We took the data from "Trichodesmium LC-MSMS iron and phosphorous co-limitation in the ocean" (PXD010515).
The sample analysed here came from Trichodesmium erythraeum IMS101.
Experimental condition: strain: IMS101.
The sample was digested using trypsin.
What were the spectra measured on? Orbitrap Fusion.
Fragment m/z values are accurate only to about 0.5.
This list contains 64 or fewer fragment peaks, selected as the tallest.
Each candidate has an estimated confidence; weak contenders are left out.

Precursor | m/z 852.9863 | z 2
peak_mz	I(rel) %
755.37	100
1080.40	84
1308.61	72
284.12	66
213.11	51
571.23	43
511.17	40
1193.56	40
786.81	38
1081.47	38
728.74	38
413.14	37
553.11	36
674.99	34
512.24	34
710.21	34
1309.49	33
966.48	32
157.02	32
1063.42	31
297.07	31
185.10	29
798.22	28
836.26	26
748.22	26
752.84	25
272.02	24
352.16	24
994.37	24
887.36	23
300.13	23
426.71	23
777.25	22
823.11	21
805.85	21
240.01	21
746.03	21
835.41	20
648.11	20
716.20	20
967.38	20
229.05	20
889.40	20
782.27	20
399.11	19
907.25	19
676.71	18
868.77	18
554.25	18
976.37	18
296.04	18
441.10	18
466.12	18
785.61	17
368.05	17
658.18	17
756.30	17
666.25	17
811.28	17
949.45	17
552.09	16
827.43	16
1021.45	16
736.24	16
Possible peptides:
1) VIAIDINNPPSPSLVR | 0.99
Mods: none
Monoisotopic mass: 1703.9570 Da
Precursor mass error: +0.6 ppm
Share of listed intensity explained: 41%
Cleavages seen: 10 of 15
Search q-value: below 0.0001
Protein's organism: Trichodesmium erythraeum
Measured neutral mass: 1703.958 Da
Interpreted peaks: {"y5": 571.23, "y6": 658.18, "y7": 755.37, "y8 2+": 426.71, "y9": 966.48, "y10": 1080.40, "y11": 1193.56, "y12": 1308.61, "b2": 213.11, "b3": 284.12, "y1-H2O": 157.02, "y9-NH3": 949.45, "a2": 185.10, "b8-H2O or y8-NH3": 835.41, "y7 isotope": 756.30, "y9 isotope": 967.38, "y10 isotope": 1081.47, "y12 isotope": 1309.49}